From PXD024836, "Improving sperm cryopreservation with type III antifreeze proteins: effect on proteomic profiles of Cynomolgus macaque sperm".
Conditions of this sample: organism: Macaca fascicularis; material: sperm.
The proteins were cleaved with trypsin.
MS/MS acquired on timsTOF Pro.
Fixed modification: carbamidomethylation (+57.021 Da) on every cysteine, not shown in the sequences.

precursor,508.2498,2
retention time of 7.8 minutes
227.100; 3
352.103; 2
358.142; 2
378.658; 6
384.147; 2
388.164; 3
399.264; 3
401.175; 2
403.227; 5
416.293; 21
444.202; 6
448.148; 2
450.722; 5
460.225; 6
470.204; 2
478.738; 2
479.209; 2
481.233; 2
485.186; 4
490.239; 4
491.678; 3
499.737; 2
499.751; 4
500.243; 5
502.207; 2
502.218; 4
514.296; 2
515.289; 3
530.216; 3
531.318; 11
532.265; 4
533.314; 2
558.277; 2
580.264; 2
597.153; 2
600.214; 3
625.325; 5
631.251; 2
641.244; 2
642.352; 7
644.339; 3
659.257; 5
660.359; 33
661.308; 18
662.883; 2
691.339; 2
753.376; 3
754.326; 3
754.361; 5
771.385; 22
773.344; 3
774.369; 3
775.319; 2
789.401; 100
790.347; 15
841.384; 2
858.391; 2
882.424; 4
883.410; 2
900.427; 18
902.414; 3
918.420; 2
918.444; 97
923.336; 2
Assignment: PEEEDRLK
Probability: 0.99
Formula: C42H70N12O17 | Backbone bonds with an ion: 6 of 7 | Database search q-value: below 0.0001 | Peptide ends: one end was not made by the enzyme | Order taken from the database: L7-K8
Fragment ions:
227.100: b2
378.658: b6(2+)
399.264: y3-NH3
401.175: EDR internal
416.293: y3
450.722: y7-H2O(2+)
485.186: b4
499.737: precursor-NH3(2+)
514.296: y4-NH3
530.216: EEDR internal
531.318: y4
600.214: b5
642.352: y5-H2O
660.359: y5
771.385: y6-H2O
789.401: y6
900.427: y7-H2O
918.444: y7